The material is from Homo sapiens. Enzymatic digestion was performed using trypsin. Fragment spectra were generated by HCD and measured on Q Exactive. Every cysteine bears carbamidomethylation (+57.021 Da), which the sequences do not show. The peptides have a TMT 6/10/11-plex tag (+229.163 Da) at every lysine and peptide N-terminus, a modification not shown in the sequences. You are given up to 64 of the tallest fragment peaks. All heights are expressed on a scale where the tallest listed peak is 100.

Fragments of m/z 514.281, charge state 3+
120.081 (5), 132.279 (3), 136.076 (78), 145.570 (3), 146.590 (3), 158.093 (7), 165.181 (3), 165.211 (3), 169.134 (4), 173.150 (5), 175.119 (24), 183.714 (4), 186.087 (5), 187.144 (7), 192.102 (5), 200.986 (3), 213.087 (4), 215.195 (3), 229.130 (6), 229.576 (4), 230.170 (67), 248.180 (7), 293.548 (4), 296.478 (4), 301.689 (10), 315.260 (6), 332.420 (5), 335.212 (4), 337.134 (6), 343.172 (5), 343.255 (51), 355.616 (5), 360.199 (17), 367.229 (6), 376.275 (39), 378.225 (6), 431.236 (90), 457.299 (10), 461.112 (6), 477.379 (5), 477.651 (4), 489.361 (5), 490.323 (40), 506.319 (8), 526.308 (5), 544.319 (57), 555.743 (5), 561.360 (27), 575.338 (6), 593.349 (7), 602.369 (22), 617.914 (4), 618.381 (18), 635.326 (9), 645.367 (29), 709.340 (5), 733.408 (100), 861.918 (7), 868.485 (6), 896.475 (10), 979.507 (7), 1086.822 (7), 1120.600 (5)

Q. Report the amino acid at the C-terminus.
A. R, arginine.

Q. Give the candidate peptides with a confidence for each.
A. LFAGDYTIANAR, probability 0.99

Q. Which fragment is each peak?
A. 120.081 is imm. F, 136.076 is imm. Y, 158.093 is y1-NH3+, 175.119 is y1+, 186.087 is int. AN, 229.130 is y2-NH3+, 230.170 is whole tag, 315.260 is a1+, 343.172 is y3-NH3+, 343.255 is b1+, 360.199 is y3+, 431.236 is y4+, 490.323 is b2+, 544.319 is y5+, 561.360 is b3+, 618.381 is b4+, 645.367 is y6+, 733.408 is b5+, 896.475 is b6+, 979.507 is b7-H2O+